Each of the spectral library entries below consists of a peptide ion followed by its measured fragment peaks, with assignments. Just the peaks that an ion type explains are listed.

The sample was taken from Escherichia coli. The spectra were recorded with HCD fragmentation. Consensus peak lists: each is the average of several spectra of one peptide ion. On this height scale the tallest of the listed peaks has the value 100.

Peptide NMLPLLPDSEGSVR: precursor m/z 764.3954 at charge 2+
175.119: I = 16 "y1+"
187.072: I = 4 "int(EG)"
187.108: I = 4 "int(SV)"
218.096: I = 45 "a2+"
229.064: I = 5 "b2-NH3+"
246.091: I = 62 "b2+"
341.164: I = 6 "b3-H2O+"
342.147: I = 9 "b3-NH3+"
359.174: I = 55 "b3+"
418.241: I = 7 "y4+"
569.311: I = 4 "b5+"
585.312: I = 7 "y11++"
634.316: I = 21 "y6+"
846.395: I = 76 "y8+"
959.480: I = 14 "y9+"
1072.565: I = 6 "y10+"
1169.616: I = 100 "y11+"
1282.701: I = 4 "y12+"
Reliability: 0.99